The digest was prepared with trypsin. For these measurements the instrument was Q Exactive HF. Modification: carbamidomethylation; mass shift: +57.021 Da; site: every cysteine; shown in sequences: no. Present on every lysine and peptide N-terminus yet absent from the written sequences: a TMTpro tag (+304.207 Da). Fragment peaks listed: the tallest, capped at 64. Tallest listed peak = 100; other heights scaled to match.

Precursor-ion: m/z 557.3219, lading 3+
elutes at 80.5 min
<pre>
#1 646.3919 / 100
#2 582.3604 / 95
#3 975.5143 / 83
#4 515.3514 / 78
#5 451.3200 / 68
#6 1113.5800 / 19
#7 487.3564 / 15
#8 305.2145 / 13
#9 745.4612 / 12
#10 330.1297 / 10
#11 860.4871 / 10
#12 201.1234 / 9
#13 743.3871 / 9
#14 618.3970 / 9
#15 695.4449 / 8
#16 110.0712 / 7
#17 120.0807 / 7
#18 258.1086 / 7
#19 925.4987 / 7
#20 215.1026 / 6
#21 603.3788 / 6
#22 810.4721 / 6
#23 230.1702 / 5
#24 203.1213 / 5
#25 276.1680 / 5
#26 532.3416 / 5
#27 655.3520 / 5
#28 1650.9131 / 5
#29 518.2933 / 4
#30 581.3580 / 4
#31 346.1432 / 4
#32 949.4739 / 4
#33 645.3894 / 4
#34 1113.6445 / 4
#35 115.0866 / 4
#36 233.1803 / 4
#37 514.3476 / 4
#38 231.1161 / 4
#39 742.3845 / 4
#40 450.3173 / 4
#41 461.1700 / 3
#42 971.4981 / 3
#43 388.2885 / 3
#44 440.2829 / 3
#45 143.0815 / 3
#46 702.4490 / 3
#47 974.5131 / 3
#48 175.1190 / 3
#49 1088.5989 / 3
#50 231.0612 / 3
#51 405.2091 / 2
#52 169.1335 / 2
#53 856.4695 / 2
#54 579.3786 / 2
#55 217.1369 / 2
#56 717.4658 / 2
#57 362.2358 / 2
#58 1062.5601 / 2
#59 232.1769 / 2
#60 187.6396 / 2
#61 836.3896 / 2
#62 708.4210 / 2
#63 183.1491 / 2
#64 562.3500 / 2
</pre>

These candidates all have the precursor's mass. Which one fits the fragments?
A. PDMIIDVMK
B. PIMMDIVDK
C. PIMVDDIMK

Which one? C, PIMVDDIMK.

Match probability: 0.99
Peak labels:
203.1213  internal MV-CO
215.1026  internal VD
231.0612  internal DD
231.1161  internal MV
305.2145  whole tag
330.1297  internal VDD
346.1432  internal MVD
451.3200  y1
461.1700  internal MVDD
487.3564  a2
515.3514  b2
582.3604  y2
618.3970  a3
646.3919  b3
695.4449  y3
717.4658  a4
745.4612  b4
810.4721  y4
860.4871  b5
925.4987  y5
975.5143  b6
1088.5989  b7